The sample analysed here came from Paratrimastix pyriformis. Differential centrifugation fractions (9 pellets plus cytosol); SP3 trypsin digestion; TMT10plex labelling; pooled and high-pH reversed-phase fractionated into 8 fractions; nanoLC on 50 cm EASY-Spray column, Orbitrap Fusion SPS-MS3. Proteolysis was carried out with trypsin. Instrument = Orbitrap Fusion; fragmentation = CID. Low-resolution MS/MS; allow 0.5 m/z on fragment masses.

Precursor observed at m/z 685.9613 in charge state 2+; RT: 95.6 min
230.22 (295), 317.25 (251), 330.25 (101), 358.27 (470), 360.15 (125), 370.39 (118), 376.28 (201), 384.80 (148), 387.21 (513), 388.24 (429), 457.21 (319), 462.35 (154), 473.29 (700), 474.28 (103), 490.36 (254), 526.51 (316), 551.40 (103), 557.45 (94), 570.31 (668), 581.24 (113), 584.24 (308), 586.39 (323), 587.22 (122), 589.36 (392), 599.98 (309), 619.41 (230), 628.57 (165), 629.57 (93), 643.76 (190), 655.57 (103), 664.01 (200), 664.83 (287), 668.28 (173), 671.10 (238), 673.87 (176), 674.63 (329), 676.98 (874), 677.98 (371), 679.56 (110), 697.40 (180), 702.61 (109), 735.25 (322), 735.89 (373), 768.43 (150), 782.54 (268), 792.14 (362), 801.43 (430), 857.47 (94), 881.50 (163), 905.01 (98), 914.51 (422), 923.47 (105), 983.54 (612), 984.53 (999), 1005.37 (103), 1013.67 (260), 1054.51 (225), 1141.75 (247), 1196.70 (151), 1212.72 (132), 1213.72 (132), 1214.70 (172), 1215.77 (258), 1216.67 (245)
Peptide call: [+229.1629]-QVILVVNK[+229.1629], very strong
Formula: C58[13C]8H117N13[15N]2O15 | Theoretical neutral mass: 1369.9063 Da | Share of listed intensity explained: 33% | Cleavages seen: 6 of 7 | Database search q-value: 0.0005 | Residues the ladder does not order: L4-V5
Peak annotations: 330.25 [a1], 358.27 [b1 or y1-H2O], 376.28 [y1], 457.21 [b2], 473.29 [y2-NH3], 474.28 [y2-NH3+i], 490.36 [y2], 570.31 [b3], 589.36 [y3], 676.98 [precursor-H2O(2+)], 782.54 [b5], 801.43 [y5], 881.50 [b6], 914.51 [y6], 1013.67 [y7]